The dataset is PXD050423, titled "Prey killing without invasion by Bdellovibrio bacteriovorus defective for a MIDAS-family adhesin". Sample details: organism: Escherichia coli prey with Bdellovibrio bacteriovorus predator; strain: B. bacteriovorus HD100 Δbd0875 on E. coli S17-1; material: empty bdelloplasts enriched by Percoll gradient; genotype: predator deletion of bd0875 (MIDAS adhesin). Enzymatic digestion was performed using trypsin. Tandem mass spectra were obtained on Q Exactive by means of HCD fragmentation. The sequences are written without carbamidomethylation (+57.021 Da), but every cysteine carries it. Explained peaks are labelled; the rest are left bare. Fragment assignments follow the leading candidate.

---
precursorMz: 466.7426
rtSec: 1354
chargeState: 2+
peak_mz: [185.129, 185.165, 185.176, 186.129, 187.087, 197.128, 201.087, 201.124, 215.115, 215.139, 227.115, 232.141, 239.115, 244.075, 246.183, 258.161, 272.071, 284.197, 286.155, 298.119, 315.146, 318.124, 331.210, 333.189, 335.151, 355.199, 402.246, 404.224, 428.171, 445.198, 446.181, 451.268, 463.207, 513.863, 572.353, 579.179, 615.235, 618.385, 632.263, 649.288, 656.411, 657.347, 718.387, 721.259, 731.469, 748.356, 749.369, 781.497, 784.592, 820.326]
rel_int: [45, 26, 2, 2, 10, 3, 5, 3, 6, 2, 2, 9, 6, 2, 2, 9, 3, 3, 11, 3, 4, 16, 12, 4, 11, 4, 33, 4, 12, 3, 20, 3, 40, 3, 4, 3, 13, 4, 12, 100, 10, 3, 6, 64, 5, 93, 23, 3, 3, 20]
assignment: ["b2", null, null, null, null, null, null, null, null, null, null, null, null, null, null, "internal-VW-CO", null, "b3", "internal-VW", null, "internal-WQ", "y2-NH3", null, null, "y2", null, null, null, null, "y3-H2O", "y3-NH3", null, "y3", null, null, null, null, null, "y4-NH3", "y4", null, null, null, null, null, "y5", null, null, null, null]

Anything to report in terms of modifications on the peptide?
No modifications to list.

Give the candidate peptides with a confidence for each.
AIVWQCR
P(correct): 95%
Alternatives: none in contention

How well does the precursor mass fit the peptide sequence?
+0.9 ppm, based on a calculated m/z of 466.7422.

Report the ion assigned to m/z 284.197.
The peak at m/z 284.197 belongs to b3, i.e. the first 3 residues (AIV), charge 1+.